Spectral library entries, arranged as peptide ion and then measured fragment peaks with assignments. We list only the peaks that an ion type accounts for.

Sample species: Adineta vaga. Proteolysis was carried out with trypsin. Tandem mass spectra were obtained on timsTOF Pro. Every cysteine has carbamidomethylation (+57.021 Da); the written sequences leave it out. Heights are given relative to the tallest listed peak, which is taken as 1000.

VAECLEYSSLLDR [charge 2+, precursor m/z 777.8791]
300.156	84 = b3+
361.120	71 = internal-AEC
385.157	78 = internal-ECL-H2O
403.169	74 = internal-ECL
403.234	163 = y3+
460.189	192 = b4+
516.316	133 = y4+
545.278	129 = a5+
573.272	225 = b5+
603.347	312 = y5+
619.795	68 = y10-NH3++
628.307	146 = y10++
690.382	716 = y6+
702.319	251 = b6+
768.872	108 = prec-H2O++
853.437	1000 = y7+
865.383	67 = b7+
964.472	136 = y8-H2O+
982.484	892 = y8+
1095.569	365 = y9+
1255.591	219 = y10+
Confidence in the match: 99%

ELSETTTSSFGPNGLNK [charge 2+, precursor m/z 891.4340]
261.157	118 = y2+
312.156	132 = b3-H2O+
318.130	119 = internal-SET
431.263	196 = y4+
441.199	200 = b4-H2O+
459.210	198 = b4+
542.246	386 = b5-H2O+
560.258	276 = b5+
642.357	509 = y6+
643.295	309 = b6-H2O+
661.303	160 = b6+
682.353	146 = y7-NH3+
699.378	1000 = y7+
744.341	309 = b7-H2O+
762.357	173 = b7+
770.366	181 = y15++
831.370	145 = b8-H2O+
846.449	555 = y8+
882.927	256 = prec-NH3++
918.405	140 = b9-H2O+
933.477	628 = y9+
1020.508	655 = y10+
1121.556	478 = y11+
1222.604	363 = y12+
1323.656	267 = y13+
Confidence in the match: 99%

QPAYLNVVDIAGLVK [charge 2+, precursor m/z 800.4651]
332.160	32 = internal-PAY
416.288	126 = y4+
428.216	36 = internal-NVVD
443.192	289 = b4-NH3+
460.217	47 = b4+
487.327	81 = y5+
555.294	42 = b5-H2O+
556.278	231 = b5-NH3+
600.409	134 = y6+
670.323	143 = b6-NH3+
687.346	41 = b6+
715.435	262 = y7+
736.428	70 = y14++
769.388	205 = b7-NH3+
791.455	845 = prec-H2O++
791.956	1000 = prec-NH3++
814.503	473 = y8+
913.575	229 = y9+
982.500	85 = b9-H2O+
1027.615	406 = y10+
1140.696	204 = y11+
1223.642	50 = b12-H2O+
Confidence in the match: 99%